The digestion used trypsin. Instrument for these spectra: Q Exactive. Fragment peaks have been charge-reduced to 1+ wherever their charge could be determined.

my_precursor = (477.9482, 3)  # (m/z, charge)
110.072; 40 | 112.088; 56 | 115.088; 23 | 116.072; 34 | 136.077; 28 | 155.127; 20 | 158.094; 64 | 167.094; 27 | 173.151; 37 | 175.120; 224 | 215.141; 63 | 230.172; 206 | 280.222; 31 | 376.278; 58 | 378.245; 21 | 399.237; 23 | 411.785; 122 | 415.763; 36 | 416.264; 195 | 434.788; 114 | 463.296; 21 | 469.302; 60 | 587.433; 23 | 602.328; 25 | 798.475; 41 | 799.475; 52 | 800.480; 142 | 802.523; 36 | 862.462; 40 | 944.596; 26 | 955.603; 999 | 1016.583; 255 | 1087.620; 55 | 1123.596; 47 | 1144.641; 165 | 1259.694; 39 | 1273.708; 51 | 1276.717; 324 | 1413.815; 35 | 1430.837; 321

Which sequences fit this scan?
(tmt)-K(tmt)NEADAGLR [very strong]

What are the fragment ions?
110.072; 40 [?] | 112.088; 56 [Imm-R-NH3] | 115.088; 23 [?] | 116.072; 34 [?] | 136.077; 28 [?] | 155.127; 20 [?] | 158.094; 64 [y1-NH3] | 167.094; 27 [?] | 173.151; 37 [?] | 175.120; 224 [y1] | 215.141; 63 [?] | 230.172; 206 [intact tag] | 280.222; 31 [?] | 376.278; 58 [?] | 378.245; 21 [?] | 399.237; 23 [y4-NH3] | 411.785; 122 [?] | 415.763; 36 [b3++] | 416.264; 195 [y4] | 434.788; 114 [?] | 463.296; 21 [?] | 469.302; 60 [?] | 587.433; 23 [b1] | 602.328; 25 [y6] | 798.475; 41 [?] | 799.475; 52 [?] | 800.480; 142 [?] | 802.523; 36 [a3] | 862.462; 40 [?] | 944.596; 26 [?] | 955.603; 999 [?] | 1016.583; 255 [b5] | 1087.620; 55 [b6] | 1123.596; 47 [?] | 1144.641; 165 [b7] | 1259.694; 39 [?] | 1273.708; 51 [?] | 1276.717; 324 [?] | 1413.815; 35 [?] | 1430.837; 321 [?]

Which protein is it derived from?
ABC-type transporter, permease component (urtB, Q0KCQ4), residues 160 to 168.